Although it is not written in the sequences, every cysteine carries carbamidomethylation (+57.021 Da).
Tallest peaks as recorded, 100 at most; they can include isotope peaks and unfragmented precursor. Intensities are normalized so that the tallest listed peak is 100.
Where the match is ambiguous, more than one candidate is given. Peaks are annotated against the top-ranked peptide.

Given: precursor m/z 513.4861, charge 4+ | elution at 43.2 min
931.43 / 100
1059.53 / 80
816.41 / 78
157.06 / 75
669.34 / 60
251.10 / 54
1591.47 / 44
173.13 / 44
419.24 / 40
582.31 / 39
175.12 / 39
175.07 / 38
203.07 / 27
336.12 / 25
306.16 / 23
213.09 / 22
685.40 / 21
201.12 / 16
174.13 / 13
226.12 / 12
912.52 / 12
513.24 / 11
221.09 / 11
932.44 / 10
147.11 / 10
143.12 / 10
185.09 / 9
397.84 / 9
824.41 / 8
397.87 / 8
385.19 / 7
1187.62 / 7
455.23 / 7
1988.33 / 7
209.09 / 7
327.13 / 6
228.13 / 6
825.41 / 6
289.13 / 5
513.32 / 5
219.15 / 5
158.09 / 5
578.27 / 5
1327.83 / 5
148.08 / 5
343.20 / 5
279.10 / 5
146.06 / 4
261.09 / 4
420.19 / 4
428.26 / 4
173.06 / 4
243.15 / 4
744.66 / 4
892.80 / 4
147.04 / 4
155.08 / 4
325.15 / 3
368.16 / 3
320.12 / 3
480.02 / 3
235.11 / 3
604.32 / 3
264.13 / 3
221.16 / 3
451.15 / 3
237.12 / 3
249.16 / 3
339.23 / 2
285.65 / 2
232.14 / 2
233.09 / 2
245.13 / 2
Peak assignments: y7 = 931.43 | y8 = 1059.53 | y6 = 816.41 | y5 = 669.34 | SY internal = 251.10 | y3 = 419.24 | y4 = 582.31 | y1 = 175.12 | a2 = 175.07 | b2 = 203.07 | DYG internal = 336.12 | y2 = 306.16 | DP internal = 213.09 | YG internal = 221.09 | y7 isotope = 932.44 | DP-CO internal = 185.09 | y9 = 1187.62 | PDNK internal = 455.23 | PDN internal = 327.13 | y2-NH3 = 289.13 | y1-NH3 = 158.09 | DY internal = 279.10 | GD internal = 173.06 | NK internal = 243.15 | FS internal = 235.11 | SY-H2O internal = 233.09 | LM internal = 245.13
Top candidate: SDYGDPDNKKDFSYLMR
Certainty: confident
Other candidates: none
Molecular formula: C89H131N23O31S
Calculated monoisotopic mass: 2049.9102 Da
Precursor error: +2.5 ppm
Share of listed intensity explained: 62%
From protein: Prolyl endopeptidase (W8GKU3)
Species: Schistosoma mansoni
Order taken from the database: S1-D2, Y3-N8

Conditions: Sample: Schistosoma mansoni. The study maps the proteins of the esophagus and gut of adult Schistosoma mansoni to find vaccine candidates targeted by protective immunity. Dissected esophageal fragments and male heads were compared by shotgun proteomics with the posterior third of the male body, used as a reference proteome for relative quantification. The sample: material: esophageal fragment; time: adult, 45 days after mouse infection. The digest was prepared with trypsin.